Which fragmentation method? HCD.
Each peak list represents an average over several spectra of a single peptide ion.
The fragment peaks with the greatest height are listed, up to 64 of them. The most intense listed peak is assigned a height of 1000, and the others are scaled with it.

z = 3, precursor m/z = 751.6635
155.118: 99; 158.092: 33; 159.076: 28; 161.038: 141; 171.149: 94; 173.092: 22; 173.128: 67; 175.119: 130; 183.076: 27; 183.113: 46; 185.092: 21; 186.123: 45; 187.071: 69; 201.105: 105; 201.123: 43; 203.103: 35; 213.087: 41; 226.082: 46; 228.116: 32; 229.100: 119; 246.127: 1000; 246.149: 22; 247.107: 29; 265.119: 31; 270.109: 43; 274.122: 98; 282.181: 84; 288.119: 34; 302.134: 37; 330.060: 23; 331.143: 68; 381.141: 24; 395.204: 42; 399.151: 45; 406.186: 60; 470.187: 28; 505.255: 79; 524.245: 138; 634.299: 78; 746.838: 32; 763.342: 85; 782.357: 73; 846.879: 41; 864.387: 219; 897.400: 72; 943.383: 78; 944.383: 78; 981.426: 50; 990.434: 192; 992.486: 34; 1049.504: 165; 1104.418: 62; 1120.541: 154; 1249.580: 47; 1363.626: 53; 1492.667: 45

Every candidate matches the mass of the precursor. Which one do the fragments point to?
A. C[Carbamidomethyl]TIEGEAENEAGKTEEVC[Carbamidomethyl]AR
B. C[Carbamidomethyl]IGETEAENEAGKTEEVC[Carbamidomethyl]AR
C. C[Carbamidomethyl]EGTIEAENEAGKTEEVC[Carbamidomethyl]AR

Candidate B, C[Carbamidomethyl]IGETEAENEAGKTEEVC[Carbamidomethyl]AR.

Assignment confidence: secure
Interpreted peaks: 158.092 (y1-NH3), 159.076 (internal GE-CO), 175.119 (y1), 186.123 (internal GK), 187.071 (internal GE), 246.127 (a2), 270.109 (internal GET-H2O), 274.122 (b2), 288.119 (internal GET), 302.134 (internal TEA), 331.143 (b3), 406.186 (y3), 505.255 (y4), 634.299 (y5), 746.838 (y13++), 763.342 (y6), 782.357 (y14++), 846.879 (y15++), 864.387 (y7), 897.400 (y16++), 981.426 (y18-H2O++), 990.434 (y18++), 992.486 (y8), 1049.504 (y9), 1120.541 (y10), 1249.580 (y11), 1363.626 (y12), 1492.667 (y13)